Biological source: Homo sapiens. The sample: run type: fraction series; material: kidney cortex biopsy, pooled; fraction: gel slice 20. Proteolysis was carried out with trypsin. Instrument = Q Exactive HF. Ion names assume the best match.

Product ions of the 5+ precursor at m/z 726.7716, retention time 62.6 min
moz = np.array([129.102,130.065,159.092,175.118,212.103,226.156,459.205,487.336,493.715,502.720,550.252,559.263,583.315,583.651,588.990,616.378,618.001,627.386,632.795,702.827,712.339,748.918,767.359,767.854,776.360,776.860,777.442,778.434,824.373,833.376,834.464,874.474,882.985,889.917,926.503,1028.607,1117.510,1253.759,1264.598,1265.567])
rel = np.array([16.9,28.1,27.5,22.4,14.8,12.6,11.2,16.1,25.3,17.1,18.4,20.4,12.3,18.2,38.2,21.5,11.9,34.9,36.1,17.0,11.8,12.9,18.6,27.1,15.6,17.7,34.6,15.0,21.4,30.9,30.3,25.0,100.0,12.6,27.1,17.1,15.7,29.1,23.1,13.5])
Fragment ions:
* 175.118 = y1 +R
* 487.336 = y4 +AIK
* 616.378 = y5 +E
* 1028.607 = y9
* 1253.759 = y11 +PK
* 627.386 = y11 2+
* 748.918 = y14 2+ +GGE
* 777.442 = y15 2+ +G
* 834.464 = y16 2+ +N
* 882.985 = y17 2+ +P
* 588.990 = y17 3+
* 926.503 = y18 2+ +S
* 618.001 = y18 3+
* 459.205 = b9 2+
* 502.720 = b10 2+ +S
* 1117.510 = b11 +I
* 559.263 = b11 2+
* 1264.598 = b12 +F
* 632.795 = b12 2+
* 776.360 = b14 2+ +WT
* 833.376 = b15 2+ +N
* 889.917 = b16 2+ +L
* 874.474 = y17-NH3 2+
* 493.715 = b10-H2O 2+
* 550.252 = b11-H2O 2+
* 767.359 = b14-H2O 2+
* 767.854 = b14-NH3 2+
* 824.373 = b15-H2O 2+
* 212.103 = internal PN
* 226.156 = internal PK
* 159.092 = imm(W)
* 776.860 = b14 2+ isotope
Peptide call: FN(-nh3)GGGHINHSIFWTNLSPNGGGEPKGELLEAIKR
Est. probability: 0.20
Not ruled out: FNGGGHIN(-nh3)HSIFWTNLSPNGGGEPKGELLEAIKR (confidence 0.20); none of these (confidence 0.60)
The fragments leave the site open.